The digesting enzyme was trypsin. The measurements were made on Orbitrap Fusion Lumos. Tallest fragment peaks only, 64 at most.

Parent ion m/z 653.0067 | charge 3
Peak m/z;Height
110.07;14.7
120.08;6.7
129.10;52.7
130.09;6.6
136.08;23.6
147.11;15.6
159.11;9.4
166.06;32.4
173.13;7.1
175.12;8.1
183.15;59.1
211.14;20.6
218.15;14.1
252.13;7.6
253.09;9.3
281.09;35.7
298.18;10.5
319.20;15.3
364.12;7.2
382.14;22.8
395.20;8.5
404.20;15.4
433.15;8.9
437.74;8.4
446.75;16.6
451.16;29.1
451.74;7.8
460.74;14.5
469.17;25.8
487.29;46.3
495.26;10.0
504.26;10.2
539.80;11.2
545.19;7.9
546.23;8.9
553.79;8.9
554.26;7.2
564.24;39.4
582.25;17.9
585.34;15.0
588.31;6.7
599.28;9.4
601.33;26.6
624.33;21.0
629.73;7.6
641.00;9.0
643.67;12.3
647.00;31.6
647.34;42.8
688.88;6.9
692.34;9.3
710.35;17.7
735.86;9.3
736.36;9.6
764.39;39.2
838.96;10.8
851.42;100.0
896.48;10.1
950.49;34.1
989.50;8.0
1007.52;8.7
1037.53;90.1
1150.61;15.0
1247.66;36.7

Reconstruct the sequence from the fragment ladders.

The 3+ precursor at m/z 653.0067 corresponds to a neutral mass of 1955.998 Da.

y ions, from the C-terminus, starting at water plus a proton (19.018):
y1 147.11: +128.09 = K
y2 218.15: +71.04 = A
y3 319.20: +101.05 = T
y5 487.29: +168.09 = perhaps A + P (order unknown)
y6 601.33: +114.04 = N
y7 764.39: +163.06 = Y
y8 851.42: +87.03 = S
y9 950.49: +99.07 = V
y10 1037.53: +87.04 = S
y11 1150.61: +113.08 = L/I
y12 1247.66: +97.05 = P
Subtracting the last y ion from MH+: 709.35 = an unassigned stretch

b ions in order from the N-terminus, measured from a proton (1.007):
b1 166.06: +165.05 = H with the terminal +27.99
b2 281.09: +115.03 = D
b3 382.14: +101.05 = T
b4 469.17: +87.03 = S
b5 582.25: +113.08 = L/I
b6 710.35: +128.10 = K
b 1007.52: +297.17 = an unassigned stretch

That gives [Formyl]-HDTSLKPLSVSYN<168.09>TAK; these steps do not settle the rest. Leu and Ile weigh the same, so both are written L.

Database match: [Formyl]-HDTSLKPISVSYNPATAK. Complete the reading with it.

PA weighs 168.090, for the gap of 168.09.
Calculated mass 1955.995 Da; observed 1955.998 Da.

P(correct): 0.85
What each peak is: 110.07 Imm-H; 129.10 y1-H2O; 130.09 y1-NH3; 136.08 Imm-Y; 147.11 y1; 166.06 b1; 183.15 PI-CO internal; 211.14 PI internal; 218.15 y2; 253.09 a2; 281.09 b2; 298.18 PIS internal; 319.20 y3; 364.12 b3-H2O; 382.14 b3; 395.20 b7-H2O++; 404.20 b7++; 451.16 b4-H2O; 451.74 b8-H2O++; 460.74 b8++; 469.17 b4; 487.29 y5; 495.26 b9-H2O++; 504.26 b9++; 553.79 b10++; 554.26 a5; 564.24 b5-H2O; 582.25 b5; 588.31 b11-H2O++; 601.33 y6; 624.33 y12++; 647.00 parent-H2O+++; 647.34 parent-NH3+++; 692.34 b6-H2O; 710.35 b6; 735.86 b13++; 736.36 b13++ M+1; 764.39 y7; 838.96 y16++; 851.42 y8; 896.48 y17++; 950.49 y9; 989.50 b9-H2O; 1007.52 b9; 1037.53 y10; 1150.61 y11; 1247.66 y12